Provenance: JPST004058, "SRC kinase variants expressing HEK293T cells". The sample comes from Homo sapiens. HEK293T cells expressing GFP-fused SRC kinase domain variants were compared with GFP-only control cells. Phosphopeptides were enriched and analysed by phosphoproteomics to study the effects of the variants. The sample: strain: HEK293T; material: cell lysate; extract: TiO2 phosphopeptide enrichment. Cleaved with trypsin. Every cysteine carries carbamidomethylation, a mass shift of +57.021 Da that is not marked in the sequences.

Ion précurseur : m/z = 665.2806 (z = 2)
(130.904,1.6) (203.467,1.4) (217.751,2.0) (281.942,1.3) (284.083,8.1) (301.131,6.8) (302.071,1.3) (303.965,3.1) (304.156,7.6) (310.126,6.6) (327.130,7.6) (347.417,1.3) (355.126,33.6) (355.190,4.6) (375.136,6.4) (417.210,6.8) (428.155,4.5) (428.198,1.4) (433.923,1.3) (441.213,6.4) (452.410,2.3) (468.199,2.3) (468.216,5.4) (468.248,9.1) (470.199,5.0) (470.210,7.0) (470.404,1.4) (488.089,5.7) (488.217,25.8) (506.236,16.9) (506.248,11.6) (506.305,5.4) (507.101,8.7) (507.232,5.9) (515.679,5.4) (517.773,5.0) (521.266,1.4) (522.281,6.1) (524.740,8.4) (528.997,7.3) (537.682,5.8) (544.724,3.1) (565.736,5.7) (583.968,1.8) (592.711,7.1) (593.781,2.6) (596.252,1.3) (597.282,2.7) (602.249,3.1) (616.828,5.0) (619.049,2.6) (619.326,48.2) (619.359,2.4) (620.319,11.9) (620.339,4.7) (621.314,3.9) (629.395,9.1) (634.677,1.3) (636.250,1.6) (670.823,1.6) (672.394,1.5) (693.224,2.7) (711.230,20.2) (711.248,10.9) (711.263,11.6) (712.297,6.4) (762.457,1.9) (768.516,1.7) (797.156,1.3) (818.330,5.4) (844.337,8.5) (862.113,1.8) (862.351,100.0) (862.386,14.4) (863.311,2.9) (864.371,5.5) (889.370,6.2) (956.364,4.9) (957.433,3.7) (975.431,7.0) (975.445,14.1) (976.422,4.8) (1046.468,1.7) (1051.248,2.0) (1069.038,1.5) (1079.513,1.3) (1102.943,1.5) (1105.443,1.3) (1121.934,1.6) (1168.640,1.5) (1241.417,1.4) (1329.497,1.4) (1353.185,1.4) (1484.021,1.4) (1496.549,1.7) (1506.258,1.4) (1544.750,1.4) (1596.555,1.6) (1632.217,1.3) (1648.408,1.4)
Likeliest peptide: [Gln->pyro-Glu]-QDGALY[Phospho]LMAER (confidence 99%)
Modified residues: cyclisation to pyroglutamate on the N-terminus and phosphorylation on Y6; Molecular formula: C54H85N14O21PS; Monoisotopic mass: 1328.5472 Da; Mass error: -0.4 ppm; Bonds covered: 6 of 10; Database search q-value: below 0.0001; Protein: General transcription factor IIH subunit 1 (GTF2H1, P32780); Location: 20-30; Species: Homo sapiens; Order taken from the database: Q1-G3, M8-A9, E10-R11
Peak assignments:
284.083: b3
304.156: y2
327.130: a4
355.126: b4
428.155: int ALY[Phospho]
468.216: b5
470.199: int LY[Phospho]L
488.217: y7^2+
506.236: y4
619.326: y5
693.224: b6-H2O
711.230: b6
844.337: y6-H2O
862.351: y6
957.433: y7-H2O
975.431: y7
1046.468: y8